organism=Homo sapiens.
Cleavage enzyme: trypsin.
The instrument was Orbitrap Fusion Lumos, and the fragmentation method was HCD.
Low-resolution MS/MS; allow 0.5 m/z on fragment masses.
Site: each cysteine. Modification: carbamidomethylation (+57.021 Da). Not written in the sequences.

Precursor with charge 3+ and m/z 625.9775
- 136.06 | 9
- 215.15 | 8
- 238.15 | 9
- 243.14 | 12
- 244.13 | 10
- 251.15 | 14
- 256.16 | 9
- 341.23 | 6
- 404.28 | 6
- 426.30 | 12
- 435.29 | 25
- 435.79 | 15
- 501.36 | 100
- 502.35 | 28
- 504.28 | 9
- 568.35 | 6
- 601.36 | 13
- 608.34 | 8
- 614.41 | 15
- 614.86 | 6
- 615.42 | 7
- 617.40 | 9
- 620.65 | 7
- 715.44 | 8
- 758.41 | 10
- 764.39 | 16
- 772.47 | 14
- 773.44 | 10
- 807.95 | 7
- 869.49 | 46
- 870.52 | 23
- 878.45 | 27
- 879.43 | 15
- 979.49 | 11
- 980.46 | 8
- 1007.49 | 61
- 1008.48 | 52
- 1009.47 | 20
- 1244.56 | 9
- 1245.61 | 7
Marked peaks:
y4 404.28
y5 501.36
y5++ 251.15
y6 614.41
y7 715.44
y8 772.47
y9 869.49
y9++ 435.29
b5 601.36
b6 764.39
b7 878.45
b8 1007.49
b8++ 504.28
y9-H2O++ 426.30
b11-H2O 1244.56
immonium Y 136.06
y5 isotope 502.35
y9 isotope 870.52
b7 isotope 879.43
Best match: DLRTDYNEPGTIPSAAR [0.99]
Molecular formula: C79H126N24O29
Theoretical neutral mass: 1874.9123 Da
Cleavages seen: 9 of 16
Taxon: Homo sapiens
Order not fixed by the main ion series: D1-D5, S14-R17